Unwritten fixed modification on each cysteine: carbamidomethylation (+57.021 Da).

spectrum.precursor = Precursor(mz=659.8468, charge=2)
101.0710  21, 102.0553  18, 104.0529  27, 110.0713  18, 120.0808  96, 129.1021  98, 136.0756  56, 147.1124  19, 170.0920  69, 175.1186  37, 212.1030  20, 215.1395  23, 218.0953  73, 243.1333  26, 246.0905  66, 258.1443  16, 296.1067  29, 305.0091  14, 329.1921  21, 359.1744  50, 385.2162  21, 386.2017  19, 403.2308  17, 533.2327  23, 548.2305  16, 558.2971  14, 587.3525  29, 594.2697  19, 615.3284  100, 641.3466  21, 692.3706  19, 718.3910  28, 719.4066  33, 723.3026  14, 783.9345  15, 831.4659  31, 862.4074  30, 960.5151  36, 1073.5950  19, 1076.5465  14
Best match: NMLEIMAIQQK, 0.99
PTMs: none
Formula: C56H99N15O17S2
Monoisotopic mass: 1317.6785 Da
Error: +0.4 ppm
Share of listed intensity explained: 45%
Cleavages seen: 7 of 10
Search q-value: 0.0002
Peak annotations:
| m/z | ion |
|---|---|
| 147.1124 | y1 +K |
| 403.2308 | y3 +QQ |
| 587.3525 | y5 +AI |
| 718.3910 | y6 +M |
| 831.4659 | y7 +I |
| 960.5151 | y8 +E |
| 1073.5950 | y9 +L |
| 246.0905 | b2 +NM |
| 359.1744 | b3 +L |
| 129.1021 | y1-H2O |
| 258.1443 | y2-NH3 |
| 385.2162 | y3-H2O |
| 386.2017 | y3-NH3 |
| 218.0953 | a2 |
| 101.0710 | Imm-Q |
| 102.0553 | Imm-E |
| 104.0529 | Imm-M |

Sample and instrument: Enzyme used for proteolysis: trypsin. Instrument: Q Exactive HF-X; fragmentation: HCD.